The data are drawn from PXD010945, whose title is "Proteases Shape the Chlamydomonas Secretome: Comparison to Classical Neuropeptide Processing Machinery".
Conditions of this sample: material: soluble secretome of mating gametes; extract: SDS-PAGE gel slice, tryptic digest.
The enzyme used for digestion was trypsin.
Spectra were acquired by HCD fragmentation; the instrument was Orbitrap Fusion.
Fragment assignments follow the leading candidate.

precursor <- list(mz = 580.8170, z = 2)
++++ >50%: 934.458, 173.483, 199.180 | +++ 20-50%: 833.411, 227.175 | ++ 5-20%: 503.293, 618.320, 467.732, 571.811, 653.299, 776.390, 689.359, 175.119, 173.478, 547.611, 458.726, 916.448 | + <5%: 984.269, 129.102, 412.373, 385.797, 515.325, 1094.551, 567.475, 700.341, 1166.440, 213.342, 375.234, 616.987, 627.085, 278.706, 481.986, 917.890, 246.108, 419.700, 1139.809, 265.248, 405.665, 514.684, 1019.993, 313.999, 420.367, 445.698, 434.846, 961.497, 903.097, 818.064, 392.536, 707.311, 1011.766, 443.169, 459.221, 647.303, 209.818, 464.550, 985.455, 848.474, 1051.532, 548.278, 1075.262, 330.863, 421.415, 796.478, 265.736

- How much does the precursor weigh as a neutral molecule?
  First m/z − 1.00728, then × 2: 1159.619 Da.

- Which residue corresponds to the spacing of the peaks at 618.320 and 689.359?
  The spacing comes out at 71.039. That corresponds to alanine (A), residue mass 71.037.

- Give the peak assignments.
  * 175.12 = y1
* 199.18 = a2
* 227.18 = b2
* 246.11 = internal TGS
* 375.23 = y3
* 458.73 = y9-H2O++
* 459.22 = y9-NH3++
* 467.73 = y9++
* 503.29 = y4
* 571.81 = parent-H2O++
* 618.32 = y5
* 689.36 = y6
* 776.39 = y7
* 833.41 = y8
* 916.45 = y9-H2O
* 934.46 = y9

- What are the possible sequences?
  LITGSADQTVR, 0.99

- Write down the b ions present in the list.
  b2.

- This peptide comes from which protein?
  Eukaryotic translation initiation factor 3 subunit I (CHLRE_03g194400v5, A8IWL4), residues 67 to 77.